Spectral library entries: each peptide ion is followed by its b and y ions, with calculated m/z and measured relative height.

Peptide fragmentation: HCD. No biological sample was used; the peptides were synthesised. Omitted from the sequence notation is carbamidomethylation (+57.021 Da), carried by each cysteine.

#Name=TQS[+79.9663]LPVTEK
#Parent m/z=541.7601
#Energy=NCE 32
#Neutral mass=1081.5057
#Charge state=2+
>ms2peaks
147.113 [17] [y1]
230.114 [36] [b2]
276.155 [8] [y2]
287.166 [8] [y5++]
377.203 [37] [y3]
397.112 [5] [b3]
476.271 [6] [y4]
491.236 [3] [y8++]
573.324 [100] [y5]
686.408 [22] [y6]
853.407 [19] [y7]
$$$$

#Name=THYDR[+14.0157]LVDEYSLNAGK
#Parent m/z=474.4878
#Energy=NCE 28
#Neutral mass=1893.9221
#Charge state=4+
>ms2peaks
147.113 [8] [y1]
195.111 [1] [y4++]
204.134 [23] [y2]
239.114 [38] [b2]
251.653 [3] [y5++]
275.171 [24] [y3]
295.169 [3] [y6++]
389.214 [55] [y4]
400.706 [7] [b6++]
402.177 [5] [b3]
450.240 [13] [b7++]
465.218 [3] [b11+++]
502.298 [33] [y5]
507.754 [49] [b8++]
572.275 [100] [b9++]
589.330 [48] [y6]
653.807 [16] [b10++]
697.323 [15] [b11++]
752.394 [3] [y7]
800.405 [3] [b6]
899.473 [5] [b7]
1014.500 [6] [b8]
1143.543 [11] [b9]
1306.606 [1] [b10]
$$$$

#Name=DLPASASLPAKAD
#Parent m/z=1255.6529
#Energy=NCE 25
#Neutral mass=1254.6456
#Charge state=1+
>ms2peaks
333.177 [4] [y3]
501.267 [100] [y5]
555.277 [4] [b6]
614.351 [14] [y6]
642.309 [14] [b7]
701.383 [14] [y7]
755.393 [17] [b8]
772.420 [6] [y8]
859.452 [8] [y9]
923.483 [5] [b10]
1027.542 [28] [y11]
1051.578 [4] [b11]
1122.615 [32] [b12]
1140.626 [20] [y12]
$$$$

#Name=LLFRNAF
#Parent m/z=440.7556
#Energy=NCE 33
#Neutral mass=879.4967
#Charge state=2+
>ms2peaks
166.086 [12] [y1]
227.175 [7] [b2]
237.123 [2] [y2]
507.267 [14] [y4]
530.345 [2] [b4]
644.388 [5] [b5]
654.336 [100] [y5]
715.425 [4] [b6]
767.420 [38] [y6]
$$$$

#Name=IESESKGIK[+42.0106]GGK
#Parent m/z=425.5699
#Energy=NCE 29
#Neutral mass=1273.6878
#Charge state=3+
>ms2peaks
147.113 [12] [y1]
216.134 [17] [y4++]
243.134 [21] [b2]
365.235 [6] [y7++]
408.751 [27] [y8++]
431.261 [35] [y4]
473.272 [11] [y9++]
507.777 [7] [b9++]
516.788 [100] [y10++]
544.345 [8] [y5]
581.309 [55] [y11++]
601.367 [55] [y6]
729.462 [10] [y7]
731.357 [2] [b7]
816.494 [20] [y8]
945.536 [3] [y9]
$$$$

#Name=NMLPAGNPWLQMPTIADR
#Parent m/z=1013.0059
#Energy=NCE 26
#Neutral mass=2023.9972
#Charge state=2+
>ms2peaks
175.119 [3] [y1]
246.091 [23] [b2]
290.146 [2] [y2]
359.175 [31] [b3]
361.183 [7] [y3]
527.265 [1] [b5]
584.286 [2] [b6]
664.345 [4] [y11++]
672.367 [21] [y6]
698.329 [8] [b7]
803.408 [12] [y7]
833.922 [100] [y15++]
890.464 [22] [y16++]
931.467 [11] [y8]
981.461 [3] [b9]
1044.551 [8] [y9]
1094.545 [3] [b10]
1222.604 [3] [b11]
1230.630 [3] [y10]
1327.683 [27] [y11]
1353.644 [4] [b12]
1441.726 [2] [y12]
1498.747 [4] [y13]
1666.837 [14] [y15]
$$$$

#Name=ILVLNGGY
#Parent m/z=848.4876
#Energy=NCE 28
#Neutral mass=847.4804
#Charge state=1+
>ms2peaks
182.081 [5] [y1]
227.175 [61] [b2]
239.103 [3] [y2]
296.124 [9] [y3]
326.244 [100] [b3]
410.167 [25] [y4]
439.328 [18] [b4]
523.251 [39] [y5]
553.371 [16] [b5]
610.392 [10] [b6]
622.320 [18] [y6]
667.414 [5] [b7]
735.404 [3] [y7]
$$$$

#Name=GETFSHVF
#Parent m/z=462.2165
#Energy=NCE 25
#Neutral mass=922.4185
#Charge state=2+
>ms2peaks
166.086 [49] [y1]
187.071 [74] [b2]
265.155 [8] [y2]
288.119 [18] [b3]
318.661 [3] [y5++]
369.184 [28] [y6++]
402.214 [12] [y3]
489.246 [50] [y4]
636.314 [42] [y5]
737.362 [100] [y6]
758.347 [7] [b7]
$$$$

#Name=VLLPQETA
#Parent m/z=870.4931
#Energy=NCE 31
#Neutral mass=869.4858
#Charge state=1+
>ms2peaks
191.103 [3] [y2]
213.160 [17] [b2]
320.145 [4] [y3]
448.204 [6] [y4]
545.257 [100] [y5]
658.341 [12] [y6]
$$$$

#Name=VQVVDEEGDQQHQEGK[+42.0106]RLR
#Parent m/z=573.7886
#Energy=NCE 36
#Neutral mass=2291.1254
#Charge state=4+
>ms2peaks
175.119 [6] [y1]
228.134 [67] [b2]
288.203 [2] [y2]
310.182 [4] [y7+++]
327.203 [11] [b3]
336.219 [3] [y5++]
400.741 [1] [y6++]
464.770 [7] [y7++]
498.590 [5] [y12+++]
533.299 [17] [y8++]
597.329 [11] [y9++]
622.961 [4] [y15+++]
661.358 [61] [y10++]
671.431 [6] [y5]
718.871 [9] [y11++]
747.382 [72] [y12++]
811.903 [45] [y13++]
876.425 [45] [y14++]
933.938 [100] [y15++]
983.472 [21] [y16++]
$$$$

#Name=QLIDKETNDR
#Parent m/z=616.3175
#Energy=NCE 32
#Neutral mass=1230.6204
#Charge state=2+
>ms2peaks
175.119 [42] [y1]
242.150 [44] [b2]
355.234 [12] [b3]
381.691 [24] [y6++]
404.189 [4] [y3]
439.204 [22] [y7++]
495.746 [27] [y8++]
505.237 [43] [y4]
552.288 [18] [y9++]
634.279 [57] [y5]
762.374 [66] [y6]
877.401 [99] [y7]
990.485 [100] [y8]
1103.569 [3] [y9]
$$$$

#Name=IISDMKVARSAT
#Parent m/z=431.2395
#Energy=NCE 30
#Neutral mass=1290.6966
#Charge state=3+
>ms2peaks
120.066 [13] [y1]
191.103 [2] [y2]
227.175 [13] [b2]
366.722 [16] [y7++]
429.234 [2] [b4]
432.242 [35] [y8++]
434.236 [6] [y4]
489.755 [11] [y9++]
505.273 [44] [y5]
533.271 [100] [y10++]
589.814 [63] [y11++]
604.341 [80] [y6]
732.436 [26] [y7]
863.477 [7] [y8]
978.504 [5] [y9]
1065.536 [2] [y10]
$$$$